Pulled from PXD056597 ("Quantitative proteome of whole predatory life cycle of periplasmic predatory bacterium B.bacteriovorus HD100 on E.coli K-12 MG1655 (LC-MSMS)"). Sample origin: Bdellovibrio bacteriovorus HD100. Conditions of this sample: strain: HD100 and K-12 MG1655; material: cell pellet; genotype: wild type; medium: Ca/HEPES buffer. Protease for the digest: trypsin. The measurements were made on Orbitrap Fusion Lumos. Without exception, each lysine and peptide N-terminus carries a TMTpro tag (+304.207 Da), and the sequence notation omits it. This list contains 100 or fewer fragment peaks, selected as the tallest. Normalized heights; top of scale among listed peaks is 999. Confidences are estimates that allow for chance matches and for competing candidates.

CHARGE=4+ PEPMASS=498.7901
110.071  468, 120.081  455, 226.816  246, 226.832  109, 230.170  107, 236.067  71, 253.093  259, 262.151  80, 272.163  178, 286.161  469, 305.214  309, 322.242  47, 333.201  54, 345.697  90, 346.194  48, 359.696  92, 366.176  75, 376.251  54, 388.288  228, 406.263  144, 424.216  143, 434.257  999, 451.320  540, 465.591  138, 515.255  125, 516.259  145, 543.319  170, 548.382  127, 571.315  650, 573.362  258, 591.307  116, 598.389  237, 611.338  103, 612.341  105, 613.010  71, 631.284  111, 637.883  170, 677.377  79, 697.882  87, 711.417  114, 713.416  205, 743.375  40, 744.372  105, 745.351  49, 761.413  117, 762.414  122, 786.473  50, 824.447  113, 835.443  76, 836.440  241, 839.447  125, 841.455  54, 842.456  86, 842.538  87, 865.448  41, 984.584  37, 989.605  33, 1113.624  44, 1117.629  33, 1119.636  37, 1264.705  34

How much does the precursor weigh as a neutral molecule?
Neutral mass = 4 × (m/z − 1.00728) = 1991.131 Da.

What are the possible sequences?
1) EHFEKDFK	firm

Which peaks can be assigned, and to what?
- y1, 451.32
- y2, 598.39
- y3, 713.42
- y4++, 573.36
- y5++, 637.88
- y6++, 711.42
- b1, 434.26
- b2, 571.32
- b2++, 286.16
- b3++, 359.70
- b4++, 424.22
- b6++, 697.88
- b6+++, 465.59
- b7-H2O++, 762.41
- a1, 406.26
- a2, 543.32
- internal EKD, 677.38
- internal FEKD, 824.45
- Imm-H, 110.07
- Imm-F, 120.08
- tag ion, 305.21

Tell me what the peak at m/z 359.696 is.
The peak at m/z 359.696 is b3++: the first 3 residues (EHF), charge 2+.

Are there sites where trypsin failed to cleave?
Cleavage did not occur after K5; the total is 1.

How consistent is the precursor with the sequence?
Against the calculated m/z of 498.7897, the error is +0.8 ppm.

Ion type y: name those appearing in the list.
y1, y2, y3, y4, y5 and y6.